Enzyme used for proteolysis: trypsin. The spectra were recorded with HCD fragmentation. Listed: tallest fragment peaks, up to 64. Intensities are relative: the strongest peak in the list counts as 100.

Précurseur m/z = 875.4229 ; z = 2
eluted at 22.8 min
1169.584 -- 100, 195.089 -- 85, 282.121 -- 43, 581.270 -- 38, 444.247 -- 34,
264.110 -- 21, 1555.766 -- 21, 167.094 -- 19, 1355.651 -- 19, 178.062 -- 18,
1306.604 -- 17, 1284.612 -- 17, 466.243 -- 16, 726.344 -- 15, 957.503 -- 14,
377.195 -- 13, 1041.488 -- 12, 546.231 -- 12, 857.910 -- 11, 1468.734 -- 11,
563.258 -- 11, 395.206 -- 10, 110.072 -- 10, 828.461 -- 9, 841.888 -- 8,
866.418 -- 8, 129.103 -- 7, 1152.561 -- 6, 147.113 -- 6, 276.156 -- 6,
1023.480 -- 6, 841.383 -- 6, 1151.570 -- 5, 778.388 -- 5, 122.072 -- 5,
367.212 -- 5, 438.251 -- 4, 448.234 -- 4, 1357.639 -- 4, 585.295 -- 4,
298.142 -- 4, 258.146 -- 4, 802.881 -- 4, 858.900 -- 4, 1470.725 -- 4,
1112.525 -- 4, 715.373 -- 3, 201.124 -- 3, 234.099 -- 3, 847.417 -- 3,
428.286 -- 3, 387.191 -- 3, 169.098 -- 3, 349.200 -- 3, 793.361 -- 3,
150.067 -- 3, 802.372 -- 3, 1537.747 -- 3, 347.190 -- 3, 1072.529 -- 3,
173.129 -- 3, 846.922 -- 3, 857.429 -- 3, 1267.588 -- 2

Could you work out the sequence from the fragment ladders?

The uncharged mass of the precursor at m/z 875.4229 (2+) is 1748.831 Da.

The y-ion series, read from the C-terminus, with a start of 19.018 (water plus a proton):
y1 147.113: +128.095 = K
y2 276.156: +129.043 = E
y3 347.190: +71.034 = A
y4 444.247: +97.057 = P
y6 715.373: +271.126 = maybe D + R; order not shown
y7 828.461: +113.088 = L/I
y8 957.503: +129.042 = E
y9 1072.529: +115.026 = D
y10 1169.584: +97.055 = P
y11 1284.612: +115.028 = D
y12 1355.651: +71.039 = A
y13 1468.734: +113.083 = L/I
y14 1555.766: +87.032 = S
Last y ion to MH+: 194.07 = maybe G + H; order not shown

b series (read from the N-terminus; start 1.007, a proton):
b2 195.089: +194.082 = maybe G + H; order not shown
b3 282.121: +87.032 = S
b4 395.206: +113.085 = L/I
b5 466.243: +71.037 = A
b6 581.270: +115.027 = D
b? 1306.604: +725.334 = unidentified residues

Result: <gap 194.082>SLADPDEL<gap 271.126>PAEK, incomplete where a mass is shown. I and L are not distinguished.

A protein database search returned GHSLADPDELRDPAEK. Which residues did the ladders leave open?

GH accounts for the 194.082 gap (calc. 194.080).
RD accounts for the 271.126 gap (calc. 271.128).
Total: 1748.833 Da calculated, 1748.831 Da from the precursor.

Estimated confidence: 99%
Interpreted peaks:
  147.11 y1
  276.16 y2
  347.19 y3
  444.25 y4
  715.37 y6
  828.46 y7
  957.50 y8
  1072.53 y9
  1169.58 y10
  585.30 y10++
  1284.61 y11
  1355.65 y12
  1468.73 y13
  1555.77 y14
  778.39 y14++
  846.92 y15++
  195.09 b2
  282.12 b3
  395.21 b4
  466.24 b5
  581.27 b6
  1306.60 b12
  802.37 b15++
  129.10 y1-H2O
  258.15 y2-H2O
  1151.57 y10-H2O
  1152.56 y10-NH3
  1267.59 y11-NH3
  1537.75 y14-H2O
  264.11 b3-H2O
  377.20 b4-H2O
  448.23 b5-H2O
  563.26 b6-H2O
  167.09 a2
  367.21 a4
  438.25 a5
  866.42 precursor-H2O++
  169.10 internal-PA
  173.13 internal-SL-CO
  201.12 internal-SL
  298.14 internal-PAE
  387.19 internal-SLAD
  726.34 internal-PDELRD
  110.07 H immonium
  802.88 b15++ isotope
  847.42 y15++ isotope